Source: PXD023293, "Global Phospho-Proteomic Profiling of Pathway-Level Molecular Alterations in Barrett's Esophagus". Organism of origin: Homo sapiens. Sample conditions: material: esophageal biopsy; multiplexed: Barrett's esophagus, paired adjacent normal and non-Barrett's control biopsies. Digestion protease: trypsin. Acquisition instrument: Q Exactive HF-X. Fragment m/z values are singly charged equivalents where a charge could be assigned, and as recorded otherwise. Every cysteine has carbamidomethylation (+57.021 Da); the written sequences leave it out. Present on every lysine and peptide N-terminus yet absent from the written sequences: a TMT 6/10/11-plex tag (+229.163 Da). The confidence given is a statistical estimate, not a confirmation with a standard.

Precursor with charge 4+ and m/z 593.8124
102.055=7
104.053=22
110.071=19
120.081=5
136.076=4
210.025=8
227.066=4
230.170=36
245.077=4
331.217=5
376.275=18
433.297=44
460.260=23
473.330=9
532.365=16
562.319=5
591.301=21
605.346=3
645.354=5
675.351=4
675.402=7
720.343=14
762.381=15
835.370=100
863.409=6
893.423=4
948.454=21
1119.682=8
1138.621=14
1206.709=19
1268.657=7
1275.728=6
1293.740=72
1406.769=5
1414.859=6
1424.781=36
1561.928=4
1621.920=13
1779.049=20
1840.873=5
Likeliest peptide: TEMEDLMSSKDDVGK
Confidence: high
Monoisotopic mass: 2371.2219 Da | Explained intensity: 76% | Cleavages seen: 12 of 14 | Protein match: Myosin-9 (MYH9, P35579) | Protein positions: 1504-1518 | Protein's organism: Homo sapiens | Residues the ladder does not order: K10-D12
Annotated peaks: {"102.06": "immonium E", "104.05": "immonium M", "227.07": "internal ED-H2O", "230.17": "tag ion", "245.08": "internal ED", "331.22": "b1", "376.28": "y1", "433.30": "y2", "460.26": "b2", "532.37": "y3", "591.30": "b3", "675.35": "internal SKDD", "720.34": "b4", "835.37": "b5", "948.45": "b6", "1119.68": "y6", "1206.71": "y7", "1275.73": "y8-H2O", "1293.74": "y8", "1406.77": "y9-H2O", "1424.78": "y9", "1840.87": "b12"}